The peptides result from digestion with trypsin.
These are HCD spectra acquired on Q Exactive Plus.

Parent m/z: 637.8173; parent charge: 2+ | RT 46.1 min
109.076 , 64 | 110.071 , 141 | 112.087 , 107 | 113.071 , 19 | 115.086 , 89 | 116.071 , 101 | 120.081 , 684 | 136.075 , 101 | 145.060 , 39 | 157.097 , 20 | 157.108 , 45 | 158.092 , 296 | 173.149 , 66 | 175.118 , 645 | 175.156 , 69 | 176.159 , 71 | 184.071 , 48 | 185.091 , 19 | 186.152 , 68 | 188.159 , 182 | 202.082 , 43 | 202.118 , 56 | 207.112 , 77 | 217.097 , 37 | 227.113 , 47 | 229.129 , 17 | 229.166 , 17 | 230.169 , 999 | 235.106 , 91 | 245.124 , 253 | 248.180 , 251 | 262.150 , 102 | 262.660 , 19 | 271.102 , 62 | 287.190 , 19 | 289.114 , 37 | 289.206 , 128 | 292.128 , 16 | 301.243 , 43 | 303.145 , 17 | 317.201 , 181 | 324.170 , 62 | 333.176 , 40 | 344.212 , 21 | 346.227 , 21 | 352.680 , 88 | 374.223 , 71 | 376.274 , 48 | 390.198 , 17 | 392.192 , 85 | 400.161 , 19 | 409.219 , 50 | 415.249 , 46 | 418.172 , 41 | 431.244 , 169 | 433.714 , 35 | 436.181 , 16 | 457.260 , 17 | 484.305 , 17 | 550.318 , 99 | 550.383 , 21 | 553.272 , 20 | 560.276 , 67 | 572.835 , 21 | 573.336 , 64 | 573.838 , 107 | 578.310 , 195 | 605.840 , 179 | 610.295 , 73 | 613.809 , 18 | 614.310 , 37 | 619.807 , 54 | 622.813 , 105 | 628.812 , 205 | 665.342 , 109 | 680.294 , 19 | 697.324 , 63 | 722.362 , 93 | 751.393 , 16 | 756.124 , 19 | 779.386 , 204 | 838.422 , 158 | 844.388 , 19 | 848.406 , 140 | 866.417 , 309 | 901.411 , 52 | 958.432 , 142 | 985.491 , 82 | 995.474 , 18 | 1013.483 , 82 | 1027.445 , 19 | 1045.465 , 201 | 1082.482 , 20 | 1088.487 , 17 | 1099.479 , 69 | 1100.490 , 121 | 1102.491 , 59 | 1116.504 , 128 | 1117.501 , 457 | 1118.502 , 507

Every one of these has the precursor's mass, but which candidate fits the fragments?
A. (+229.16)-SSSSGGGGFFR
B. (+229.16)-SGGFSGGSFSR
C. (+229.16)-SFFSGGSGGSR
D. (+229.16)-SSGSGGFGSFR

It's B: (+229.16)-SGGFSGGSFSR. How many b and y ions does each candidate match? 3 for A, 18 for B, 5 for C and 5 for D.

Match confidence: almost certain
Fragment assignments:
230.169 tag ion
120.081 Imm-F
175.118 y_1+
866.417 b_8+
158.092 y_1-NH3+
245.124 y_2-NH3+
628.812 precursor-H2O++
779.386 b_7+
578.310 b_4+
317.201 b_1+
431.244 b_3+
838.422 a_8+
958.432 y_10+
848.406 b_8-H2O+
289.206 a_1+
665.342 b_5+
112.087 Imm-R-NH3
262.150 y_2+
550.318 a_4+
722.362 b_6+
235.106 FS internal
392.192 y_3-NH3+
1013.483 b_9+
985.491 a_9+
207.112 FS-CO internal
610.295 y_6+
374.223 b_2+
697.324 y_7+
901.411 y_9+
409.219 y_3+
184.071 SGG-H2O internal
157.108 y_1-H2O+
202.082 SGG internal
145.060 SG internal
217.097 FS-H2O internal
289.114 SGGS internal
346.227 a_2+
553.272 y_5+
844.388 y_8+
680.294 y_7-NH3+
995.474 b_9-H2O+
751.393 a_7+
292.128 GFS internal